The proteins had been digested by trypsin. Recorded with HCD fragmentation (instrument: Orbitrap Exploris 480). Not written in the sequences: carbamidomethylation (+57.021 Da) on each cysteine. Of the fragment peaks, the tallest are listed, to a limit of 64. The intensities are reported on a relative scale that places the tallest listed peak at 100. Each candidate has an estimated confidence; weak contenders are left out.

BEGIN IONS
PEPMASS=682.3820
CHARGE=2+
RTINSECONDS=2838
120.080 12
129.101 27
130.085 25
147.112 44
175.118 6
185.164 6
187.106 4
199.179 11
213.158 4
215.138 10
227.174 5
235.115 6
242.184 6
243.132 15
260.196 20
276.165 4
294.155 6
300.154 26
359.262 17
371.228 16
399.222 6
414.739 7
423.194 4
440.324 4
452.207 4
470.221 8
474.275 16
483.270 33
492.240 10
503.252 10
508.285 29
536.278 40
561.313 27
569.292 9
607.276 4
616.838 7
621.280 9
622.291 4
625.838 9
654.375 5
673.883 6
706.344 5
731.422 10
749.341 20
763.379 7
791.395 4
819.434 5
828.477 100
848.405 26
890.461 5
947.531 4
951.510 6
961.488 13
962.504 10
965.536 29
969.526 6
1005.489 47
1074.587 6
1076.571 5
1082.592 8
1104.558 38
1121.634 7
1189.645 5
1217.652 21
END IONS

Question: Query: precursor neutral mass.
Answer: Applying (m/z − 1.00728) × 2 yields 1362.749 Da.

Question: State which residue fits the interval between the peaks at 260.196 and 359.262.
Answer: Gap: 99.066 | Match: valine (V) | Residue mass: 99.068

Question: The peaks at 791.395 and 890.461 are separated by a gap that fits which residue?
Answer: The step is 99.066; valine (V) has residue mass 99.068 and matches it.

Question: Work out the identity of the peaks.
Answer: y8 = 828.477, b10 = 1005.489, y1 = 147.112, b5 = 536.278, b11 = 1104.558, y9²⁺ = 483.270, a5 = 508.285, y9 = 965.536, y11²⁺ = 561.313, y1-H2O = 129.101, b3 = 300.154, y1-NH3 = 130.085, b12 = 1217.652, y2 = 260.196, y3 = 359.262, a4 = 371.228, b2 = 243.132, a2 = 215.138, y7 = 731.422, b10²⁺ = 503.252, y12²⁺ = 625.838, internal PSAVDV = 569.292, internal PSAVD = 470.221, y11 = 1121.634, y8²⁺ = 414.739, y12-H2O²⁺ = 616.838, b4 = 399.222, internal VL-CO = 185.164, internal GVH = 294.155, internal HP = 235.115, y2-H2O = 242.184, a12 = 1189.645, b9 = 890.461, a11 = 1076.571, y9-H2O = 947.531, internal EGVH = 423.194, b8 = 791.395, internal VL = 213.158

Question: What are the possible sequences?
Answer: LEGVHPSAVDVLK (0.99)

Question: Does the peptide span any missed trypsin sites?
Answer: None.

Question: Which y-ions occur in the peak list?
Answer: y1, y2, y3, y7, y8, y9, y11 and y12.

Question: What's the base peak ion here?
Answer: At m/z 828.477: y8, corresponding to the last 8 residues (PSAVDVLK), charge 1+.

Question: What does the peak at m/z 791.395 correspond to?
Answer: The signal at m/z 791.395 corresponds to b8, namely the first 8 residues (LEGVHPSA), charge 1+.